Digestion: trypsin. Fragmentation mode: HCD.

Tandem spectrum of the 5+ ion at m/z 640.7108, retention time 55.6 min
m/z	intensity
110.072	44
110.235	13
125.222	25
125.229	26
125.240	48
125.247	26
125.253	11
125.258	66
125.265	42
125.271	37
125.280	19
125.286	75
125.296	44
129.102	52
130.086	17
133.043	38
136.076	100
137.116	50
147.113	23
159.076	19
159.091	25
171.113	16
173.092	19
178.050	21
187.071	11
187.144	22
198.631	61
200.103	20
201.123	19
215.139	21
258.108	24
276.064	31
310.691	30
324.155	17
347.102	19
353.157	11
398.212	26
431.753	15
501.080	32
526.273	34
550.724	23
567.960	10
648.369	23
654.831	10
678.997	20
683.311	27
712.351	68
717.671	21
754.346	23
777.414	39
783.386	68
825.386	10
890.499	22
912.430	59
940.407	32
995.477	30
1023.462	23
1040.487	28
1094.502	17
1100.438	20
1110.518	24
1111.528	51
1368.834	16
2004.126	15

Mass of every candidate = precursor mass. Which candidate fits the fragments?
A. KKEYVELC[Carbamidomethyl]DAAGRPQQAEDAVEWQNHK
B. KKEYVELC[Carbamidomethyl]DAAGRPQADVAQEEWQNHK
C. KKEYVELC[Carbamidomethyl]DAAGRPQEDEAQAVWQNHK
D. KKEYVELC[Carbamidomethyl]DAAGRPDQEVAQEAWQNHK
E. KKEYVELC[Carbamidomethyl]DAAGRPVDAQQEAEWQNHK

D. A count of matched b and y ions gives 9 for A, 10 for B, 10 for C, 14 for D and 10 for E.

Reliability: very strong, 99%
Fragment matches:
m/z 147.113: y1 +K
m/z 398.212: y3 +NH
m/z 526.273: y4 +Q
m/z 712.351: y5 +W
m/z 783.386: y6 +A
m/z 912.430: y7 +E
m/z 1040.487: y8 +Q
m/z 1111.528: y9 +A
m/z 678.997: y18+++
m/z 129.102: b2++ +KK
m/z 648.369: b5 +EYV
m/z 777.414: b6 +E
m/z 890.499: b7 +L
m/z 995.477: b17++
m/z 130.086: y1-NH3
m/z 1023.462: y8-NH3
m/z 1094.502: y9-NH3
m/z 200.103: int. AAG
m/z 258.108: int. DAA
m/z 347.102: int. C[Carbamidomethyl]DA
m/z 110.072: Imm-H
m/z 133.043: Imm-C(cam)
m/z 136.076: Imm-Y
m/z 159.091: Imm-W